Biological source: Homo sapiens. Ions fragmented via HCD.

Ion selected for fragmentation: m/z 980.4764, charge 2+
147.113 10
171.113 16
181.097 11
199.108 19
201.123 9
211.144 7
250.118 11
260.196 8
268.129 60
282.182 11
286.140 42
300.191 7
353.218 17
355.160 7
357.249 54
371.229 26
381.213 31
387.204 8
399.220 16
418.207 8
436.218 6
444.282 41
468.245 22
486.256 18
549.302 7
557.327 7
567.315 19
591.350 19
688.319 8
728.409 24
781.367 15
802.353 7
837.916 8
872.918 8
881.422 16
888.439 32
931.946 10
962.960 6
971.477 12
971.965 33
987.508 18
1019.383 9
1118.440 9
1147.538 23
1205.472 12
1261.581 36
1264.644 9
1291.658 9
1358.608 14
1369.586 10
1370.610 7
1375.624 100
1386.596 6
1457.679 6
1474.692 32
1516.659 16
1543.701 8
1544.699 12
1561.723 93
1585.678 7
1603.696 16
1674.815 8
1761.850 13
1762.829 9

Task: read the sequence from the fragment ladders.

In neutral form, the 2+ precursor at m/z 980.4764 has a mass of 1958.938 Da.

y series, read from the C-terminus, starting from water plus a proton (19.018):
y1 147.113: +128.095 = K
y2 260.196: +113.083 = L/I
y3 357.249: +97.053 = P
y4 444.282: +87.033 = S
y5 591.350: +147.068 = F
y6 728.409: +137.059 = H
y7 888.439: +160.030 = C(+57.02)
y8 987.508: +99.069 = V
y9 1147.538: +160.030 = C(+57.02)
y10 1261.581: +114.043 = N
y11 1375.624: +114.043 = N
y12 1474.692: +99.068 = V
y13 1561.723: +87.031 = S
y14 1674.815: +113.092 = L/I
y15 1761.850: +87.035 = S
What is left from the last y ion to MH+: 198.10 = a mass that would fit P + T

b-ion series, N-terminus onward, starting at 1.007 (a proton):
b2 199.108: +198.101 = a mass that would fit P + T
b3 286.140: +87.032 = S
b4 399.220: +113.080 = L/I
b5 486.256: +87.036 = S
b? 1516.659: +1030.403 = a stretch that the mass alone does not identify
b? 1603.696: +87.037 = S
Beyond the last b ion, up to the whole peptide (MH+, less water): 338.24 = a stretch that the mass alone does not identify

From these steps alone: <gap 198.101>SLSVNNC[Carbamidomethyl]VC[Carbamidomethyl]HFSPLK. Any L could be I.

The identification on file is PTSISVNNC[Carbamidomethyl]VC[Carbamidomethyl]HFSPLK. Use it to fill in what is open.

198.101: PT, 198.100 by calculation
Total: 1958.934 Da calculated, 1958.938 Da from the precursor.

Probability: 0.99
Peaks accounted for:
* 147.113 = y1
* 171.113 = a2
* 181.097 = b2-H2O
* 199.108 = b2
* 201.123 = internal SI
* 211.144 = internal PL
* 260.196 = y2
* 268.129 = b3-H2O
* 282.182 = internal ISV-H2O
* 286.140 = b3
* 300.191 = internal ISV
* 357.249 = y3
* 371.229 = a4
* 381.213 = b4-H2O
* 399.220 = b4
* 444.282 = y4
* 468.245 = b5-H2O
* 486.256 = b5
* 567.315 = b6-H2O
* 591.350 = y5
* 688.319 = y11²⁺
* 728.409 = y6
* 781.367 = y13²⁺
* 802.353 = b14²⁺
* 837.916 = y14²⁺
* 872.918 = y15-NH3²⁺
* 881.422 = y15²⁺
* 888.439 = y7
* 931.946 = y16²⁺
* 971.477 = prec-H2O²⁺
* 971.965 = prec-NH3²⁺
* 987.508 = y8
* 1147.538 = y9
* 1261.581 = y10
* 1358.608 = y11-NH3
* 1375.624 = y11
* 1457.679 = y12-NH3
* 1474.692 = y12
* 1516.659 = b13
* 1543.701 = y13-H2O
* 1544.699 = y13-NH3
* 1561.723 = y13
* 1585.678 = b14-H2O
* 1603.696 = b14
* 1674.815 = y14
* 1761.850 = y15